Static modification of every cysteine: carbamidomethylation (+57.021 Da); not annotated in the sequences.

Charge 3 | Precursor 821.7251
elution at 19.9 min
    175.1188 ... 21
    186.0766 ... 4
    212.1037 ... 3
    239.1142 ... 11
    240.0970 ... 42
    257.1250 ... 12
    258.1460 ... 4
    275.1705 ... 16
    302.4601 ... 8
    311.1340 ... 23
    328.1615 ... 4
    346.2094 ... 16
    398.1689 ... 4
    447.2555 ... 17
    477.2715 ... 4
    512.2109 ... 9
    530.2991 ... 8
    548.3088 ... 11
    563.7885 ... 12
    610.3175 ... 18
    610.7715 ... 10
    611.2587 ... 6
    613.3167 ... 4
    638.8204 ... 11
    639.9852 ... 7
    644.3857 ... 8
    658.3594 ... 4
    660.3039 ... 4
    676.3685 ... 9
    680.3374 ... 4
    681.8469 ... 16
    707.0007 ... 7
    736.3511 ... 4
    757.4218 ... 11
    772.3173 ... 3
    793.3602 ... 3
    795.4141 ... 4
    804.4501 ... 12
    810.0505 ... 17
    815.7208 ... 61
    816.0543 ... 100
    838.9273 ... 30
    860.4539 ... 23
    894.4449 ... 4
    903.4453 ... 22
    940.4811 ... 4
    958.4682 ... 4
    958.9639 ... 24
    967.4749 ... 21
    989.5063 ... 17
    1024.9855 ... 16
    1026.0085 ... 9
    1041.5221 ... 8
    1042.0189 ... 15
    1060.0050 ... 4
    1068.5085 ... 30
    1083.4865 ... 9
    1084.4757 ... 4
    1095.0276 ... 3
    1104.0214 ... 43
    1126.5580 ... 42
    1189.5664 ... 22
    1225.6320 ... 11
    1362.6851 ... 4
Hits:
- QQASDQESNLHVHESELNNKR (99%)
Share of listed intensity explained: 72%; Cleavages seen: 14 of 20; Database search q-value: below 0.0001; Source protein: Epidermal growth factor receptor substrate 15-like 1 (A0A7M7Q5C0); Species: Nasonia vitripennis; Neutral mass: 2462.153 Da; Stretches of unproven order: N9-L10, S15-E16, L17-K20
Marked peaks: y1 175.1188, b2-H2O 239.1142, b2-NH3 240.0970, b2 257.1250, b3-NH3 311.1340, b3 328.1615, b4-NH3 398.1689, b5-H2O 512.2109, y9 2+ 563.7885, b11-H2O 2+ 610.7715, b11-NH3 2+ 611.2587, y10 2+ 613.3167, y5 644.3857, b12-H2O 2+ 660.3039, y11 2+ 681.8469, y19 3+ 736.3511, b14-H2O 2+ 793.3602, y13 2+ 795.4141, p-H2O 3+ 815.7208, p-NH3 3+ 816.0543, y14 2+ 838.9273, y7 860.4539, y15-H2O 2+ 894.4449, y15 2+ 903.4453, y16-H2O 2+ 958.4682, y16-NH3 2+ 958.9639, y16 2+ 967.4749, y8 989.5063, y17 2+ 1024.9855, y18-NH3 2+ 1060.0050, y18 2+ 1068.5085, b10-H2O 1083.4865, y19-H2O 2+ 1095.0276, y19 2+ 1104.0214, y9 1126.5580, y10 1225.6320, y11 1362.6851

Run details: The biological material was derived from Nasonia vitripennis. The peptides come from proteins digested with trypsin. The mass spectrometer was Q Exactive HF.